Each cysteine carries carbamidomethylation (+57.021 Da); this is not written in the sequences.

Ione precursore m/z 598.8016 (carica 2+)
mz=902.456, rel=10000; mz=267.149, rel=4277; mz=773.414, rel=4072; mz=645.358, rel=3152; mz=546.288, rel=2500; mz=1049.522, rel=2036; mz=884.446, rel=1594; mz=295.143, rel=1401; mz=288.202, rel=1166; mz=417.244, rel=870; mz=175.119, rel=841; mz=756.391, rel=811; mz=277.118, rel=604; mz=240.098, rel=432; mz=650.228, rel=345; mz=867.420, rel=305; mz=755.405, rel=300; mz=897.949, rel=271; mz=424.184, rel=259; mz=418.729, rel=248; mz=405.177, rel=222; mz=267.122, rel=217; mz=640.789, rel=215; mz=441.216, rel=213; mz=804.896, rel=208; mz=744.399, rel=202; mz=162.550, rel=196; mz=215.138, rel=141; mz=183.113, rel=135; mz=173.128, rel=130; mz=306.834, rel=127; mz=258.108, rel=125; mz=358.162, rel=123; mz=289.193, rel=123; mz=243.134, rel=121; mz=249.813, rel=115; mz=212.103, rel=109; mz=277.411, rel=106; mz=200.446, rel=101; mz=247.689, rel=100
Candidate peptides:
1. FFEQVEEIR (confidence 99%)
Modified residues: none | Chemical formula: C55H81N13O17 | Backbone bonds with an ion: 8 of 8 | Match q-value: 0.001 | Protein match: Syntaxin-1B (LOC113119657, A0A6P6RH79) | Cleavage: one end was not made by the enzyme | Residues the ladder does not order: none
Explained peaks: {"y1": 175.12, "internal EI-CO": 215.14, "internal EQ-H2O": 240.10, "internal EI": 243.13, "internal EQ": 258.11, "a2": 267.15, "internal FE": 277.12, "y2": 288.20, "b2": 295.14, "internal VEE": 358.16, "internal FEQ": 405.18, "y3": 417.24, "b3": 424.18, "y4": 546.29, "y5": 645.36, "y6-H2O": 755.41, "y6-NH3": 756.39, "y6": 773.41, "y7-H2O": 884.45, "y7": 902.46, "y8": 1049.52}

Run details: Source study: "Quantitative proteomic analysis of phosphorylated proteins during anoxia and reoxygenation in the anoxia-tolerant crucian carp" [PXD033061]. The sample was obtained from Carassius carassius. Recorded for this sample: material: brain; extract: phosphopeptides (TiO2 enrichment). Cleavage enzyme: trypsin. Run on Q Exactive.